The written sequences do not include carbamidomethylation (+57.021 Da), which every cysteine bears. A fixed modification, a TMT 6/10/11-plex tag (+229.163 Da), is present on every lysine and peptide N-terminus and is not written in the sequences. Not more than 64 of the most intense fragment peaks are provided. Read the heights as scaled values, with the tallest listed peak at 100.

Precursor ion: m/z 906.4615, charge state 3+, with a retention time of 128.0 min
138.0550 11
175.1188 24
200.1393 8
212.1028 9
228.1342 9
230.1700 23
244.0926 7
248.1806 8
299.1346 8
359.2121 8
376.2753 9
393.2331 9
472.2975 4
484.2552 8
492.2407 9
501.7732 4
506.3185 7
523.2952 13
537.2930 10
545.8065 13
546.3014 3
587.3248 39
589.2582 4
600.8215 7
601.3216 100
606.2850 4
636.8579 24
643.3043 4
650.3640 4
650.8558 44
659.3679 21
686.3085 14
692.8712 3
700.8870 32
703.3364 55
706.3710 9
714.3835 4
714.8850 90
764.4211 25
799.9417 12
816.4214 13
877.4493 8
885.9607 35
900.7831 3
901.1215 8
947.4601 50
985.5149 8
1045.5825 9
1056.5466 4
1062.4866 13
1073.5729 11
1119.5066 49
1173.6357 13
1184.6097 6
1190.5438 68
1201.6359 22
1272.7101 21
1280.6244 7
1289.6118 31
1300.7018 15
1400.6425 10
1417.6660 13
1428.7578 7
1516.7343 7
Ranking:
1. EIRESTGAQVQVAGDMLPNSTER [0.99]
Modified residues: only the fixed ones
Elemental formula: C109[13C]4H190N33[15N]O41S
Monoisotopic mass: 2716.3653 Da
Error: -1.0 ppm
Matched intensity: 80%
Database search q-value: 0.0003
Neutral mass: 2716.363 Da
Stretches of unproven order: R3-G7, S20-E22
Fragment annotation:
- y1+, 175.1188
- QV-CO internal, 200.1393
- PN internal, 212.1028
- QV internal, 228.1342
- intact tag, 230.1700
- AGD internal, 244.0926
- PNS internal, 299.1346
- b1+, 359.2121
- b2+, 472.2975
- y4+, 492.2407
- b7++, 501.7732
- b8++, 537.2930
- y5-NH3+, 589.2582
- b9++, 601.3216
- y5+, 606.2850
- b10++, 650.8558
- y6-NH3+, 686.3085
- y6+, 703.3364
- b11-NH3++, 706.3710
- b11++, 714.8850
- b12++, 764.4211
- b13++, 799.9417
- y7+, 816.4214
- b15-NH3++, 877.4493
- b15++, 885.9607
- precursor-NH3+++, 900.7831
- precursor-NH3+++ isotope, 901.1215
- y8+, 947.4601
- b7-NH3+, 985.5149
- a8+, 1045.5825
- b18++, 1056.5466
- y9+, 1062.4866
- b8+, 1073.5729
- y10+, 1119.5066
- a9+, 1173.6357
- b9-NH3+, 1184.6097
- y11+, 1190.5438
- b9+, 1201.6359
- a10+, 1272.7101
- y12+, 1289.6118
- b10+, 1300.7018
- y13-NH3+, 1400.6425
- y13+, 1417.6660
- b11+, 1428.7578
- y14+, 1516.7343

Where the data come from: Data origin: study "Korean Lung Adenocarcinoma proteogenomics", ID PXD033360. The biological source of the sample is Homo sapiens. Experimental condition: material: lung tissue; clinical group: never-smoker lung adenocarcinoma without EGFR or ALK alteration; extract: tryptic peptides, high-pH reversed-phase fraction, global proteome; fraction: 20. Protein digestion was performed with trypsin. Instrument = Q Exactive; fragmentation = HCD.